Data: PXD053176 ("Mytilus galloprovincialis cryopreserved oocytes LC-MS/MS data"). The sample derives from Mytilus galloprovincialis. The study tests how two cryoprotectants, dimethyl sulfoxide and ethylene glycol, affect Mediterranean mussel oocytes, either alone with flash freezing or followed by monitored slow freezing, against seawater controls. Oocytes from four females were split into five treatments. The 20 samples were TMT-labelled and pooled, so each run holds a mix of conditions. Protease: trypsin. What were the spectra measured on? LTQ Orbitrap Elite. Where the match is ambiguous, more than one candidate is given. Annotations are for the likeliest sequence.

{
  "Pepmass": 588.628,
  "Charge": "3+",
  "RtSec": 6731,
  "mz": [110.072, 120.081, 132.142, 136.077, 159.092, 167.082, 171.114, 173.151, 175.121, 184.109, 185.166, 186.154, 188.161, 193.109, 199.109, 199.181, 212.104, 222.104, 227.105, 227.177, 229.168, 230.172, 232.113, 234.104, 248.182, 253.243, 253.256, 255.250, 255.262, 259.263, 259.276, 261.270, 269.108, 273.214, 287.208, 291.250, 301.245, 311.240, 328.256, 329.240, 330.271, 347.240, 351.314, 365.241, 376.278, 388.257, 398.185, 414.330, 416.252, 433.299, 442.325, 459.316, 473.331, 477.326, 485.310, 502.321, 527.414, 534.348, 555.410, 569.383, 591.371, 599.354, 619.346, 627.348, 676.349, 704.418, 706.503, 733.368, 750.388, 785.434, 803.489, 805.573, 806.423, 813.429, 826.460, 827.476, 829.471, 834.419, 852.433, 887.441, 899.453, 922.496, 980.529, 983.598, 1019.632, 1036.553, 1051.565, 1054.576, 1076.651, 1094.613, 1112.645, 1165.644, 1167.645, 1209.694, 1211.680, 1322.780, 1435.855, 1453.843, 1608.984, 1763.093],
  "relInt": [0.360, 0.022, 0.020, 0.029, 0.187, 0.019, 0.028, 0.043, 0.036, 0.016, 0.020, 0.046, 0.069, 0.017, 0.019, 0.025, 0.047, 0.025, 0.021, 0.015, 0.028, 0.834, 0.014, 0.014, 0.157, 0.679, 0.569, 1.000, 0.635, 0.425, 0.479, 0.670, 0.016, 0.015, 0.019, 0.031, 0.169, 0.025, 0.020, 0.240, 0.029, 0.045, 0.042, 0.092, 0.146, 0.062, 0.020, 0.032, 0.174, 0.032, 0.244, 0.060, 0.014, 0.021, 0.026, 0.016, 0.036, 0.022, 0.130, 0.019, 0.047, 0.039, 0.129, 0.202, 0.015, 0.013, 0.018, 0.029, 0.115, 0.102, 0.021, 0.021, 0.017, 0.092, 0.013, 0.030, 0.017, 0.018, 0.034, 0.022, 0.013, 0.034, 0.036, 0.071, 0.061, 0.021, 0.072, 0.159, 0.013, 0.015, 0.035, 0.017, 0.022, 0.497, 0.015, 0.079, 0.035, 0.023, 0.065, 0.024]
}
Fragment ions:
376.278,y_1 +K(tmt)
416.252,b_1 +(tmt)-W
627.348,b_3 +PN
813.429,b_4 +W
750.388,y_4-CH4SO
887.441,y_5-CH4SO
388.257,a_1
485.310,a_2
599.354,a_3
785.434,a_4
110.072,imm(H)
159.092,imm(W)
230.172,tag ion
Best match: (tmt)-WPNWHM(ox)C(cam)MK(tmt) (prob. 55%); (tmt)-WPNWHMC(cam)M(ox)K(tmt) (prob. 30%)
Protein match: Uncharacterized protein (MGAL_10B015329, A0A8B6FEK6)
Taxon: Mytilus galloprovincialis
Observed mass: 1762.862 Da